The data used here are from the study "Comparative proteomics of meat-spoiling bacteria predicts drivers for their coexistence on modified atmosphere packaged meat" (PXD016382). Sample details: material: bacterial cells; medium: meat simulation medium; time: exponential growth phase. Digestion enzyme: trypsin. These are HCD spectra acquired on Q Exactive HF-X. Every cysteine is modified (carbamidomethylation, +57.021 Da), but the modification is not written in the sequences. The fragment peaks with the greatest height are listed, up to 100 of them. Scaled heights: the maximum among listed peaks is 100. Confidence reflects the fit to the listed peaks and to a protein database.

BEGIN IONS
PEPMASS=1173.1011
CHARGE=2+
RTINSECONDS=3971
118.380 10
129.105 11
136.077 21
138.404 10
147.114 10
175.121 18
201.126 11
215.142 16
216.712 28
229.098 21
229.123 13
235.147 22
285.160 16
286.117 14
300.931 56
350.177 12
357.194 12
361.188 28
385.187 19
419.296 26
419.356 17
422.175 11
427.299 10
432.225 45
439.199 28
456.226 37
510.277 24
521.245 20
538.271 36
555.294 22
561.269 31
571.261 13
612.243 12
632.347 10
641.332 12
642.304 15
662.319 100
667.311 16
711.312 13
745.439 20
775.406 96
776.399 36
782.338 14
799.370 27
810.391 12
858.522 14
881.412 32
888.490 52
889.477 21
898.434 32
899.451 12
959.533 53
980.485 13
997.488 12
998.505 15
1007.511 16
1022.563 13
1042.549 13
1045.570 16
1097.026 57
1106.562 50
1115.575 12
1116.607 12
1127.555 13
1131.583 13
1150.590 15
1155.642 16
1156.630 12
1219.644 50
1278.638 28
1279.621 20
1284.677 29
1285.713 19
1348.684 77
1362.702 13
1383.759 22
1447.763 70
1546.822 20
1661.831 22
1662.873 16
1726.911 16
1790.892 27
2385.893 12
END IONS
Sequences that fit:
1. AVNNGVEDVVELM[Oxidation]AIITEAGER (0.99)
Formula: C98H165N27O37S; Precursor error: +12.6 ppm; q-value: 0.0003; Neutral mass: 2344.188 Da
Ion assignments:
175.121,y1
361.188,y3
432.225,y4
561.269,y5
662.319,y6
775.406,y7
888.490,y8
959.533,y9
1106.562,y10
1219.644,y11
1348.684,y12
1447.763,y13
1546.822,y14
1790.892,y16
285.160,b3
456.226,b5
555.294,b6
799.370,b8
898.434,b9
1383.759,y13-CH4SO
1726.911,y16-CH4SO
439.199,b5-NH3
538.271,b6-NH3
667.311,b7-NH3
782.338,b8-NH3
881.412,b9-NH3
980.485,b10-NH3
201.126,int. VE-CO
215.142,int. IT
229.098,int. NN
229.123,int. VE
286.117,int. NNG
385.187,int. VNNG